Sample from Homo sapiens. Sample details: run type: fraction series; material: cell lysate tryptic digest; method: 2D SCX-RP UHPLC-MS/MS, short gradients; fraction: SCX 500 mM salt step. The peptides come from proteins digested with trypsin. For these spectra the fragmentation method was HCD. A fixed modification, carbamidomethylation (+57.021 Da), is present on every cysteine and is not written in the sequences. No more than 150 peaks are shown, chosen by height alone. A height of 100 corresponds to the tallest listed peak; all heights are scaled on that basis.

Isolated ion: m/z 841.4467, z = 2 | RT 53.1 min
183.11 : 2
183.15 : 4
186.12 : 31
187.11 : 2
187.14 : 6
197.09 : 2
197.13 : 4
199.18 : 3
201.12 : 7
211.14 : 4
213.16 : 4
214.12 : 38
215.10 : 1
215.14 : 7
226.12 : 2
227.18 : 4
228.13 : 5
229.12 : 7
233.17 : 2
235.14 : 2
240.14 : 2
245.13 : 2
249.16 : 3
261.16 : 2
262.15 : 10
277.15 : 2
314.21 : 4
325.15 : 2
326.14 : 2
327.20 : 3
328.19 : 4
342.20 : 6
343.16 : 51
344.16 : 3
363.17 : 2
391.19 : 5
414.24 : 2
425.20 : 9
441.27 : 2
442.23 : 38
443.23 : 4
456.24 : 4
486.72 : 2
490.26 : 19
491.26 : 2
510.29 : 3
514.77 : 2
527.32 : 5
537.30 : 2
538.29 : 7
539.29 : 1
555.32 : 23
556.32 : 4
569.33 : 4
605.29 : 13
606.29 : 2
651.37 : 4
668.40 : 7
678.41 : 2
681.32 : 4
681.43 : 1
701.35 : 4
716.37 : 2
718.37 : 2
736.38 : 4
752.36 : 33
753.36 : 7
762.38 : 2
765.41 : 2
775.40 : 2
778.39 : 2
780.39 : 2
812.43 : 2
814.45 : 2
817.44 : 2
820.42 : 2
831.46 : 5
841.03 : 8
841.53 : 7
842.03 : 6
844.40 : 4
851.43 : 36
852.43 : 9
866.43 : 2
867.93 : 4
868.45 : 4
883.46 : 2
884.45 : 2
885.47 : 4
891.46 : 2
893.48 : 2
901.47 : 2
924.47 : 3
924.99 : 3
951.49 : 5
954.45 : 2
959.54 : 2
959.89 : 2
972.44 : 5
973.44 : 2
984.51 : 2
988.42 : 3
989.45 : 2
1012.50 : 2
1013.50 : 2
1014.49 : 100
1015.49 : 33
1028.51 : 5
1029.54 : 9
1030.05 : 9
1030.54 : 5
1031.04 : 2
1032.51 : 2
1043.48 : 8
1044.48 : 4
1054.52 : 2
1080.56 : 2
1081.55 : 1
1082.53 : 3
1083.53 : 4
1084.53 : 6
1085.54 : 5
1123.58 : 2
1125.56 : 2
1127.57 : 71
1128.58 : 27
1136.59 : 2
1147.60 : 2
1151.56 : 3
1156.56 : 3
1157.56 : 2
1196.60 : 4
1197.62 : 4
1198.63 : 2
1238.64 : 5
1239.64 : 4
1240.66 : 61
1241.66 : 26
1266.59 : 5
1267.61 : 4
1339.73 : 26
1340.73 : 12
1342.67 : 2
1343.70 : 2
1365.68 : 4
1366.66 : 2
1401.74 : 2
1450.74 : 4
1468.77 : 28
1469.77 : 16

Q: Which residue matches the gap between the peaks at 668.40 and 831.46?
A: The distance between the peaks is 163.06, which fits the residue mass of tyrosine (Y), 163.06.

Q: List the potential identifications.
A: NVEVLIYVFDVESR
Assignment confidence: very strong

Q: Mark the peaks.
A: a2 186.12 | internal DV-CO 187.11 | b2-NH3 197.09 | internal LI-CO 199.18 | internal VE-CO 201.12 | internal VL 213.16 | b2 214.12 | internal DV 215.10 | internal LI 227.18 | internal VE 229.12 | internal IY-CO 249.16 | y2 262.15 | internal IY 277.15 | b3-H2O 325.15 | b3-NH3 326.14 | internal VEV 328.19 | internal EVL 342.20 | b3 343.16 | b3 13C 344.16 | y3 391.19 | a4 414.24 | b4-NH3 425.20 | internal VEVL 441.27 | b4 442.23 | b4 13C 443.23 | y4 490.26 | y4 13C 491.26 | a5 527.32 | b5-H2O 537.30 | b5-NH3 538.29 | b5-NH3 13C 539.29 | b5 555.32 | b5 13C 556.32 | y5 605.29 | y5 13C 606.29 | b6-NH3 651.37 | b6 668.40 | y6 752.36 | y6 13C 753.36 | b7 831.46 | y7 851.43 | y7 13C 852.43 | y8 1014.49 | y8 13C 1015.49 | y9 1127.57 | y9 13C 1128.58 | y10 1240.66 | y10 13C 1241.66 | y11 1339.73 | y11 13C 1340.73 | y12 1468.77 | y12 13C 1469.77